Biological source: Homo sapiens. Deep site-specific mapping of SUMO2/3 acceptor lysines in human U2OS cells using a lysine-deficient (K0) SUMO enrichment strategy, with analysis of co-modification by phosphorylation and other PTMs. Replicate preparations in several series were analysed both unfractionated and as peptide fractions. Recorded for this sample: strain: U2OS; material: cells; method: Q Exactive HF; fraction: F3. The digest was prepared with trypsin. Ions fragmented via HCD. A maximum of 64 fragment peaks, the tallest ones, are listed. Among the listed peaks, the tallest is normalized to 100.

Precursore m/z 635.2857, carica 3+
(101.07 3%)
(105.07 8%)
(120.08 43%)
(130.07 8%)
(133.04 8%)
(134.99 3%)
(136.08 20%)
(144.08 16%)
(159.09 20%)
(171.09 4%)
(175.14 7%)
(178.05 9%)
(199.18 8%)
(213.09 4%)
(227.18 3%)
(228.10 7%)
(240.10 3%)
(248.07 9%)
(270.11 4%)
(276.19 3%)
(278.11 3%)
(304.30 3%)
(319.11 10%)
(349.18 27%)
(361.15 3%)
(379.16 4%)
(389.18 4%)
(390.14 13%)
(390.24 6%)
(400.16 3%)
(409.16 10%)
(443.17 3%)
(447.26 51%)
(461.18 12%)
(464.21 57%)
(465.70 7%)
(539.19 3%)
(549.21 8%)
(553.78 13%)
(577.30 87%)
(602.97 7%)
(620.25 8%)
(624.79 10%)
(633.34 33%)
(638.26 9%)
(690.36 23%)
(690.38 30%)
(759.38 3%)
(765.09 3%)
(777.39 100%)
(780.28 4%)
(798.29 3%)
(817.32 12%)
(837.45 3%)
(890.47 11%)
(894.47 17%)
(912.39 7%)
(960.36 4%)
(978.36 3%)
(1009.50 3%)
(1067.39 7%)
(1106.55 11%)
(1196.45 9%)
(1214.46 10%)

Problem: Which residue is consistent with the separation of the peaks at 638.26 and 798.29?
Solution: The peaks are 160.03 apart, matching cysteine (C) with carbamidomethylation with residue mass 160.03.

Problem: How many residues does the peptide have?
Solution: Its length is 17 residues.

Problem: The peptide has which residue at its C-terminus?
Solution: Residue: arginine (R).

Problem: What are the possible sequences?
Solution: GGYTC(cam)VC(cam)PDGFLLDSSR
How sure: 0.99

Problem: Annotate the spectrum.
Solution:
immonium F: 120.08
immonium C(cam): 133.04
immonium Y: 136.08
LL-CO internal: 199.18
PD internal: 213.09
LL internal: 227.18
PDG internal: 270.11
b3: 278.11
y3: 349.18
b4-H2O: 361.15
b4: 379.16
y4: 464.21
b5: 539.19
y10²⁺: 553.78
y5: 577.30
b6-H2O: 620.25
y11-H2O²⁺: 624.79
b6: 638.26
y6: 690.38
b7-H2O: 780.28
b7: 798.29
y7: 837.45
y8: 894.47
y9: 1009.50
b10: 1067.39
y10: 1106.55
b11-H2O: 1196.45
b11: 1214.46

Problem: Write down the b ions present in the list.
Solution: b3, b4, b5, b6, b7, b10 and b11.

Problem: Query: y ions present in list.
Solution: y3, y4, y5, y6, y7, y8, y9 and y10.

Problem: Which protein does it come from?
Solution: Latent-transforming growth factor beta-binding protein 4 (LTBP4, Q8N2S1), residues 377 to 393.

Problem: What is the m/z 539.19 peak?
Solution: mz=539.19; ion=b5; description=the first 5 residues (GGYTC), charge 1+